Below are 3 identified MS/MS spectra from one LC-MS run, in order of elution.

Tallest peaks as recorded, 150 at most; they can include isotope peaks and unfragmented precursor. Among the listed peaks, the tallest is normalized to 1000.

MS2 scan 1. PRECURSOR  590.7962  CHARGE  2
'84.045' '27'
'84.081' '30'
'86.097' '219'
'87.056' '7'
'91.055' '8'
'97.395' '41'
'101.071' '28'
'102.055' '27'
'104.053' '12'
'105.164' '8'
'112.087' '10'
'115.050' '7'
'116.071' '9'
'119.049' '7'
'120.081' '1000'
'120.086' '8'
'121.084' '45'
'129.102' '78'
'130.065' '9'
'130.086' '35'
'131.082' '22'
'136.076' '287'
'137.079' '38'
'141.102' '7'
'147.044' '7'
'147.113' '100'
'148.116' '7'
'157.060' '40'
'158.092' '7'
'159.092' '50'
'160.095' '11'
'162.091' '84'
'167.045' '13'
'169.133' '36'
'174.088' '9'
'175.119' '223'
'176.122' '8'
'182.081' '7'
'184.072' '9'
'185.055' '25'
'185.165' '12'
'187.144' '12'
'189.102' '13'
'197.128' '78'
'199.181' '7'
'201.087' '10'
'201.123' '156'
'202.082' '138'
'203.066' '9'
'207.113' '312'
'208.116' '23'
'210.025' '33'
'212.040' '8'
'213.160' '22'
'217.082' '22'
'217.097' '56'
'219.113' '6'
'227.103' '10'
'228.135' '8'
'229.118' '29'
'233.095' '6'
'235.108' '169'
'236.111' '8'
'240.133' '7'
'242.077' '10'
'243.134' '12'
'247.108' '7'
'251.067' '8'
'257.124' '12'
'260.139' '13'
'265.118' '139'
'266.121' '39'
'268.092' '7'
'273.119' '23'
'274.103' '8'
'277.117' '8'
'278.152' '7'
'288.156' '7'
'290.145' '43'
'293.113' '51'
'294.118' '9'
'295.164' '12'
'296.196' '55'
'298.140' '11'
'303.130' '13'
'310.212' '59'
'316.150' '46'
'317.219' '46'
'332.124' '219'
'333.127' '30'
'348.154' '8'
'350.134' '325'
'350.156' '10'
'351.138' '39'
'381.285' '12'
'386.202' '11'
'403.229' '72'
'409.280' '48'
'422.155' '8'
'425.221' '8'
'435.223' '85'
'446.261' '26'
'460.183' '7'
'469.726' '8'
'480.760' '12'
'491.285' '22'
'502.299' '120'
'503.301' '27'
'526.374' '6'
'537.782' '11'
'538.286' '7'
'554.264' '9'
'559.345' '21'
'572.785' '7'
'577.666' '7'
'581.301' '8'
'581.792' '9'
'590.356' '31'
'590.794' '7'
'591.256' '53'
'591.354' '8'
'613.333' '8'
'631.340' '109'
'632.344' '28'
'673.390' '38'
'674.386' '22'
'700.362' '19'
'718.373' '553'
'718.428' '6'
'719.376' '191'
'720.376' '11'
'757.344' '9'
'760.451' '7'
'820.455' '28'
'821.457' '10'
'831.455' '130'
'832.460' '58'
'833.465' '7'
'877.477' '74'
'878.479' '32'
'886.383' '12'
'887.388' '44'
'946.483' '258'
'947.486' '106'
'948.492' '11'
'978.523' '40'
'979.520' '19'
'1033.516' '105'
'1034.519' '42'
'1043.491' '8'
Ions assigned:
m/z 175.12: y1+ +R
m/z 290.15: y2+ +D
m/z 403.23: y3+ +I
m/z 502.30: y4+ +V
m/z 631.34: y5+ +E
m/z 718.37: y6+ +S
m/z 831.46: y7+ +I
m/z 946.48: y8+ +D
m/z 1033.52: y9+ +S
m/z 235.11: b2+ +FS
m/z 350.13: b3+ +D
m/z 158.09: y1-NH3+
m/z 273.12: y2-NH3+
m/z 386.20: y3-NH3+
m/z 613.33: y5-H2O+
m/z 700.36: y6-H2O+
m/z 217.10: b2-H2O+
m/z 332.12: b3-H2O+
m/z 207.11: a2+
m/z 581.79: precursor-H2O++
m/z 590.79: precursor++
m/z 185.06: internal SD-H2O
m/z 185.17: internal VI-CO
m/z 201.12: internal IS
m/z 203.07: internal SD
m/z 213.16: internal VI
m/z 217.08: internal SE
m/z 229.12: internal DI
m/z 298.14: internal SDI-H2O
m/z 316.15: internal SDI
m/z 84.05: imm(E-H2O)
m/z 86.10: imm(L/I)
m/z 102.06: imm(E)
m/z 112.09: imm(R-NH3)
m/z 120.08: imm(F)
m/z 121.08: imm(F) M+1
m/z 176.12: y1+ M+1
m/z 208.12: a2+ M+1
m/z 236.11: b2+ M+1
m/z 333.13: b3-H2O+ M+1
m/z 351.14: b3+ M+1
m/z 503.30: y4+ M+1
m/z 632.34: y5+ M+1
m/z 719.38: y6+ M+1
m/z 720.38: y6+ M+2
m/z 832.46: y7+ M+1
m/z 833.47: y7+ M+2
m/z 947.49: y8+ M+1
m/z 948.49: y8+ M+2
m/z 1034.52: y9+ M+1
Candidate: FSDISEVIDR
ID confidence: secure, 99%
Competing matches: nothing close
Likely also present: SNTGFNLEGLK (2+), giving y1+ 147.11, b2+ 202.08, b3+ 303.13, y3+ 317.22, y4+ 446.26, y5+ 559.35, y6+ 673.39, y7+ 820.46, y8+ 877.48, y9+ 978.52

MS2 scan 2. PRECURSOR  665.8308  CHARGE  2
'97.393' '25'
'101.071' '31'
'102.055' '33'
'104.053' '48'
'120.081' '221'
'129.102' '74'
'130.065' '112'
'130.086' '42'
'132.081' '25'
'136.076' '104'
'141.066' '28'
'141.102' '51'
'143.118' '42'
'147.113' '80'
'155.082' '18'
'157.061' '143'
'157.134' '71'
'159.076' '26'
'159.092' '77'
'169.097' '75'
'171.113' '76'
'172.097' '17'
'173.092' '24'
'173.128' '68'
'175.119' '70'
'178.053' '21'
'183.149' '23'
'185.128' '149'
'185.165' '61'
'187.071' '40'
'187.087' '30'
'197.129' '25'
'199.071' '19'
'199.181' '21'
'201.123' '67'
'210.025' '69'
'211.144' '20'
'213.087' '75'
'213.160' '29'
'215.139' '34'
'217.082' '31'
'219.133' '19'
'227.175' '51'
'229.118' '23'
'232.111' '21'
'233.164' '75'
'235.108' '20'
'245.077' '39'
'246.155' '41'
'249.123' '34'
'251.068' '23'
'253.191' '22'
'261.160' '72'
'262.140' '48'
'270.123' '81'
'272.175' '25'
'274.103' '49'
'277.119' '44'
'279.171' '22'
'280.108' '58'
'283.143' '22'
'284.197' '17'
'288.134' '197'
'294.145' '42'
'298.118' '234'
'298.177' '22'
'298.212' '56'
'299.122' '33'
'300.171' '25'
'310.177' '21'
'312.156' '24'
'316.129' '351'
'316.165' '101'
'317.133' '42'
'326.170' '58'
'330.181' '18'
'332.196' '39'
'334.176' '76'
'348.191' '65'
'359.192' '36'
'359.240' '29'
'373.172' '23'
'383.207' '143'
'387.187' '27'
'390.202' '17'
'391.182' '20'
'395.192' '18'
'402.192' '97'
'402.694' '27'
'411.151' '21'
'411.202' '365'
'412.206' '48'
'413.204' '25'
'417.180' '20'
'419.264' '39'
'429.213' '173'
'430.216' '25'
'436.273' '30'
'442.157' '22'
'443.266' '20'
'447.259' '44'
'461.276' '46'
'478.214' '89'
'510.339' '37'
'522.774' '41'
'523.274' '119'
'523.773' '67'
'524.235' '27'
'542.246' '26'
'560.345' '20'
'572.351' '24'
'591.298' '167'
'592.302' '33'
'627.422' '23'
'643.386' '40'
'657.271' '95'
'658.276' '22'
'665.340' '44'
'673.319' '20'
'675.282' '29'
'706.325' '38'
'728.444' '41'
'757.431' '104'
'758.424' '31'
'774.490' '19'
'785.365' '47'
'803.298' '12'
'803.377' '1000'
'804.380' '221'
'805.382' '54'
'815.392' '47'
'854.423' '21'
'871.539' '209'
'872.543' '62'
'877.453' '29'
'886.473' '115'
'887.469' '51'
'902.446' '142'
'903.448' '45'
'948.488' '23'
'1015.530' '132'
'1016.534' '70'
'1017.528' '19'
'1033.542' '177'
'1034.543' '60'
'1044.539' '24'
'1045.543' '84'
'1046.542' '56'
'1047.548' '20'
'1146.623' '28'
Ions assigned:
m/z 147.11: y1+ +K
m/z 262.14: y2+ +D
m/z 391.18: y3+ +E
m/z 478.21: y4+ +S
m/z 591.30: y5+ +L
m/z 706.33: y6+ +D
m/z 803.38: y7+ +P
m/z 402.19: y7++
m/z 902.45: y8+ +V
m/z 1015.53: y9+ +L
m/z 316.13: b2+ +EW
m/z 429.21: b3+ +L
m/z 129.10: y1-H2O+
m/z 130.09: y1-NH3+
m/z 373.17: y3-H2O+
m/z 785.37: y7-H2O+
m/z 298.12: b2-H2O+
m/z 411.20: b3-H2O+
m/z 102.06: a1+
m/z 288.13: a2+
m/z 173.13: internal LS-CO
m/z 185.17: internal LV-CO
m/z 197.13: internal VP
m/z 199.07: internal SE-H2O
m/z 201.12: internal LS
m/z 213.09: internal PD
m/z 213.16: internal LV
m/z 217.08: internal SE
m/z 229.12: internal DL
m/z 245.08: internal ED
m/z 272.18: internal WL-CO
m/z 300.17: internal WL
m/z 312.16: internal VPD
m/z 326.17: internal PDL
m/z 413.20: internal PDLS
m/z 542.25: internal PDLSE
m/z 657.27: internal PDLSED
m/z 159.09: imm(W)
m/z 299.12: b2-H2O+ M+1
m/z 317.13: b2+ M+1
m/z 402.69: y7++ M+1
m/z 412.21: b3-H2O+ M+1
m/z 430.22: b3+ M+1
m/z 592.30: y5+ M+1
m/z 658.28: internal PDLSED M+1
m/z 804.38: y7+ M+1
m/z 805.38: y7+ M+2
m/z 903.45: y8+ M+1
m/z 1016.53: y9+ M+1
Candidate: EWLVPDLSEDK
ID confidence: secure, 99%
Competing matches: nothing close

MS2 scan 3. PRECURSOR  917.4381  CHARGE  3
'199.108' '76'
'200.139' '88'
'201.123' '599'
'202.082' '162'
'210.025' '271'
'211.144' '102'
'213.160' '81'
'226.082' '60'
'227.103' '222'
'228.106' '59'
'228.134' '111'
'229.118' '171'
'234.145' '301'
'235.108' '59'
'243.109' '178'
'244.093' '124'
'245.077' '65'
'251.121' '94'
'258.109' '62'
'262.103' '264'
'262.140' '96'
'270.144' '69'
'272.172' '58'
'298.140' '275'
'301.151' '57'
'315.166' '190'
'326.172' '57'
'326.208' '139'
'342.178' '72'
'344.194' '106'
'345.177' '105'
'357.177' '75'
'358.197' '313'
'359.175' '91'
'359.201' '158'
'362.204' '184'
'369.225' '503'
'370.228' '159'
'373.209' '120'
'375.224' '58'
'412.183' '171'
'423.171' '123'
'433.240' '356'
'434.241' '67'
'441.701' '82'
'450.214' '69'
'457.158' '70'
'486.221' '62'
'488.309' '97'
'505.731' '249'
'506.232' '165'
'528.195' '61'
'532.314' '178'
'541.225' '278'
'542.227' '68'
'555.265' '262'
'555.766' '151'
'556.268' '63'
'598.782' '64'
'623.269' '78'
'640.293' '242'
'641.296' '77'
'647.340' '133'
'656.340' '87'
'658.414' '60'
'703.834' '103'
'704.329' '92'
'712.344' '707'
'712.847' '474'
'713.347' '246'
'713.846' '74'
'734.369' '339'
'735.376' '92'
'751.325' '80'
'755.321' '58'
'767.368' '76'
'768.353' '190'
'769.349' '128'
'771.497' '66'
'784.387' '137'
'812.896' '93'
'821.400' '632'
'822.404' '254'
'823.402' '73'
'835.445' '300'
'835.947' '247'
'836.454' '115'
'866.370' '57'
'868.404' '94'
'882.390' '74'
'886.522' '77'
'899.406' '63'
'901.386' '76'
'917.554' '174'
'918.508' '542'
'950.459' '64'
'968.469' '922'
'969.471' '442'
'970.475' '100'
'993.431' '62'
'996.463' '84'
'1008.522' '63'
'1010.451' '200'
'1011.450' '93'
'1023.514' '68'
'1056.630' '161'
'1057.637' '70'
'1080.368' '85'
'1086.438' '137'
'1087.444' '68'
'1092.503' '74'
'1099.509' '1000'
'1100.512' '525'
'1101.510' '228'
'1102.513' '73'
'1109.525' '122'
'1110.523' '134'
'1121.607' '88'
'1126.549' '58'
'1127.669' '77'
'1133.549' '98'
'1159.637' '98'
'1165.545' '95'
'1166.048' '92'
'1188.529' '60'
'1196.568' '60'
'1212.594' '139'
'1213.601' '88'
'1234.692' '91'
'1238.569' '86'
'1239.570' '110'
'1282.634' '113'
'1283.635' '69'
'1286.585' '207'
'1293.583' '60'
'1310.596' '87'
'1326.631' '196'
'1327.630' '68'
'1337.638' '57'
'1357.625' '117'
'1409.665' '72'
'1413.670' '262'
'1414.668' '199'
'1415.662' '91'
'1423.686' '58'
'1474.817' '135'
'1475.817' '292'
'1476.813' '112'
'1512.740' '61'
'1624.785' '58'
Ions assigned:
m/z 234.15: y2+ +SK
m/z 362.20: y3+ +Q
m/z 433.24: y4+ +A
m/z 532.31: y5+ +V
m/z 647.34: y6+ +D
m/z 734.37: y7+ +S
m/z 821.40: y8+ +S
m/z 968.47: y9+ +F
m/z 1099.51: y10+ +M
m/z 1212.59: y11+ +I
m/z 1326.63: y12+ +N
m/z 1413.67: y13+ +S
m/z 1512.74: y14+ +V
m/z 229.12: b2+ +DI
m/z 326.17: b3+ +P
m/z 640.29: b6+ +AEN
m/z 868.40: b8+ +EV
m/z 996.46: b9+ +Q
m/z 1238.57: b11+ +NQ
m/z 1337.64: b12+ +V
m/z 344.19: y3-H2O+
m/z 345.18: y3-NH3+
m/z 315.17: y6-H2O++
m/z 359.18: y7-NH3++
m/z 950.46: y9-H2O+
m/z 623.27: b6-NH3+
m/z 751.33: b7-H2O+
m/z 1092.50: b10-H2O+
m/z 201.12: a2+
m/z 200.14: internal VQ-CO
m/z 202.08: internal SN
m/z 211.14: internal IP
m/z 226.08: internal EN-H2O
m/z 228.13: internal VQ
m/z 235.11: internal FS
m/z 243.11: internal QN
m/z 244.09: internal EN
m/z 298.14: internal PAE
m/z 301.15: internal VSN
m/z 342.18: internal VQN
m/z 357.18: internal EVQ
m/z 412.18: internal PAEN
m/z 541.23: internal PAENE
m/z 434.24: y4+ M+1
m/z 542.23: internal PAENE M+1
m/z 641.30: b6+ M+1
m/z 735.38: y7+ M+1
m/z 822.40: y8+ M+1
m/z 823.40: y8+ M+2
m/z 969.47: y9+ M+1
m/z 970.48: y9+ M+2
m/z 1100.51: y10+ M+1
m/z 1101.51: y10+ M+2
m/z 1102.51: y10+ M+3
m/z 1213.60: y11+ M+1
m/z 1239.57: b11+ M+1
m/z 1327.63: y12+ M+1
m/z 1414.67: y13+ M+1
m/z 1415.66: y13+ M+2
Candidate: DIPAENEVQNQVSNIMFSSDVAQSK
ID confidence: secure, 99%
Competing matches: nothing close

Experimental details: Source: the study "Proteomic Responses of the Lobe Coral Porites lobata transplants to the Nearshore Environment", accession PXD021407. The sample derives from Porites lobata. Reciprocal transplant experiment with lobe coral colonies from a polluted nearshore site and a less polluted offshore site, testing whether the populations are locally adapted. Fragments of three colonies per population were back- or cross-transplanted for 30 days (4 origin-by-site treatments) and the coral host proteome was compared. Coral host S9 fraction in 6 M urea, centrifuged to remove zooxanthellae; reduced, alkylated, trypsin-digested; nanoLC C18 (5-35% acetonitrile, 90 min) on Q Exactive, top-20 DDA, triplicate injections, QC every 5th injection. Experimental condition: material: coral fragment; extract: host S9 post-mitochondrial protein fraction, tryptic digest. The digestion used trypsin. Mass spectrometer Q Exactive, fragmentation HCD.